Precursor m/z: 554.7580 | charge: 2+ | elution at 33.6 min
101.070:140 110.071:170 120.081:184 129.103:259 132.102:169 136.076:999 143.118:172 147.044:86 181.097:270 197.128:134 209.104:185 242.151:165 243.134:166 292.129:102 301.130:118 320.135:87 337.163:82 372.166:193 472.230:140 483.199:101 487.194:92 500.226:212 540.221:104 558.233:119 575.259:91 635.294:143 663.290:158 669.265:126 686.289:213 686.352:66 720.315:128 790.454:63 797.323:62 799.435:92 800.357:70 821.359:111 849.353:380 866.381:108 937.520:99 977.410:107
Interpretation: YQAHYGEQL
Estimated confidence: 0.99
Precursor error: +2.6 ppm
Backbone bonds with an ion: 6 of 8
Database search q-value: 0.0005
Order not shown by the fragments: Y1-Q2, A3-H4
Fragment matches: y1 (132.102), b2 (292.129), b4 (500.226), b5 (663.290), b6 (720.315), b7 (849.353), b8 (977.410), y2-H2O (242.151), y2-NH3 (243.134), y7-NH3 (800.357), b4-NH3 (483.199), a4 (472.230), a5 (635.294), a7 (821.359), internal AH (209.104), internal HY (301.130), internal QAH (337.163), internal AHY (372.166), internal HYGE (487.194), imm(Q) (101.070), imm(H) (110.071), imm(Y) (136.076)

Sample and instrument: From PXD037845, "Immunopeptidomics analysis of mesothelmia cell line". This sample is of Homo sapiens origin. HLA class I immunopeptidome of a patient-derived epithelioid mesothelioma cell line, explored to find candidate tumor antigens (cancer testis antigens, endogenous retrovirus-derived and modified peptides) for vaccines. HLA-I peptides were immunoprecipitated from one cell line and fractionated into 10 pooled RP-HPLC fractions, each analysed by LC-MS/MS. Cryomilled cells lysed in IGEPAL buffer; HLA-I complexes captured with W6/32 antibody, eluted with 10% acetic acid, RP-HPLC fractionated into 48 fractions concatenated to 10; nanoLC C18 Orbitrap Fusion DDA, HCD, no enzyme. The peptides were analyzed without enzymatic digestion. Instrument = Orbitrap Fusion.